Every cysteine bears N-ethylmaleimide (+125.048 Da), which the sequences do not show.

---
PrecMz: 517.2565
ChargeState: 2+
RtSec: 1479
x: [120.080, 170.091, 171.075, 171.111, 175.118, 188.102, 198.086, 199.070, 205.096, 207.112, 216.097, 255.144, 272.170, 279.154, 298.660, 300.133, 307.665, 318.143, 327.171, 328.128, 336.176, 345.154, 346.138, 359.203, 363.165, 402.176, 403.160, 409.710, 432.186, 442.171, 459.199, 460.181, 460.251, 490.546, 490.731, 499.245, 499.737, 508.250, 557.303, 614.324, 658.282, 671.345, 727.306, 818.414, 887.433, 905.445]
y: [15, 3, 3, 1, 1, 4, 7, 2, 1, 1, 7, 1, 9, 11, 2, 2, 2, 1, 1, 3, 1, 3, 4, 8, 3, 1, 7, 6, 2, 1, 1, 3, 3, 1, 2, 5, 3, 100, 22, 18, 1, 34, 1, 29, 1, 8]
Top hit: QSFGGPTSPR
ID confidence: 99%
Chemical formula: C44H68N14O15; Bond coverage: 9 of 9; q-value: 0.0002
Ions assigned: 120.08 Imm-F, 175.12 y1, 188.10 a2, 198.09 b2-H2O, 199.07 b2-NH3, 205.10 internal FG, 216.10 b2, 255.14 y2-NH3, 272.17 y2, 279.15 y5++, 298.66 y6-H2O++, 307.67 y6++, 327.17 y7-H2O++, 336.18 y7++, 345.15 b3-H2O, 346.14 b3-NH3, 359.20 y3, 363.17 b3, 402.18 b4-H2O, 403.16 b4-NH3, 409.71 y8++, 459.20 b5-H2O, 460.18 b5-NH3, 460.25 y4, 508.25 precursor-H2O++, 557.30 y5, 614.32 y6, 658.28 b7-NH3, 671.35 y7, 818.41 y8, 887.43 y9-H2O, 905.45 y9

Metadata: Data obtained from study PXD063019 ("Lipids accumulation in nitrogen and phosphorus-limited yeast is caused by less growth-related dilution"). The study covers Yarrowia lipolytica and Rhodotorula toruloides. Experimental condition: strain: IFO0880; material: cells; method: label-free data-dependent acquisition, Orbitrap Fusion Lumos. Protease: trypsin. Method used for fragmentation: HCD.